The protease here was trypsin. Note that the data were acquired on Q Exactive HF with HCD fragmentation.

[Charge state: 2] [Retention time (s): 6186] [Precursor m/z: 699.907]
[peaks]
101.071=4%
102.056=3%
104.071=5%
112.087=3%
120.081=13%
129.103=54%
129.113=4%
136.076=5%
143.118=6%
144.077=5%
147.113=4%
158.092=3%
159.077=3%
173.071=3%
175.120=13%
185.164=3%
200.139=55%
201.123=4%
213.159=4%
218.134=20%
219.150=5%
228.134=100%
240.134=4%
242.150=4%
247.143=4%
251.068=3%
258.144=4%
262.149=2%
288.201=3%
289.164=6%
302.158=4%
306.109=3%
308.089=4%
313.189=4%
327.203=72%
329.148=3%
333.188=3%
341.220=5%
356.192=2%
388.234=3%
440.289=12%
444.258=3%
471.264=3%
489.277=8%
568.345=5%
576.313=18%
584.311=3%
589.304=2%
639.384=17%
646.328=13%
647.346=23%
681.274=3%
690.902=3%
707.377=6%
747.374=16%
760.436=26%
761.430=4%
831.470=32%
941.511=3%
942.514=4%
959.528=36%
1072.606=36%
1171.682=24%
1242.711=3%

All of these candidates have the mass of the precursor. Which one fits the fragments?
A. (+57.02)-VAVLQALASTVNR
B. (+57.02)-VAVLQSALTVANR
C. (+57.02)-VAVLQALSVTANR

A. Ion types: b and y; matched: 17 for A, 11 for B and 14 for C.

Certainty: 85%
Assignments: {"b2": 228.134, "b3": 327.203, "a2": 200.139, "a1": 129.103, "y10": 1072.606, "y9": 959.528, "y8": 831.470, "y7": 760.436, "y11": 1171.682, "y6": 647.346, "y5": 576.313, "b6": 639.384, "y1": 175.120, "b4": 440.289, "y4": 489.277, "y2": 289.164, "int. VLQ": 341.220, "b5": 568.345, "imm(R)": 129.113, "y9-NH3": 942.514, "int. LQA": 313.189, "int. VL": 213.159, "imm(Q)": 101.071, "int. TV": 201.123, "int. LQ": 242.150, "y3": 388.234, "int. VL-CO": 185.164, "y12": 1242.711, "prec-H2O++": 690.902, "y9-H2O": 941.511, "int. AS": 159.077, "imm(R-NH3)": 112.087, "y1-NH3": 158.092, "y4-H2O": 471.264}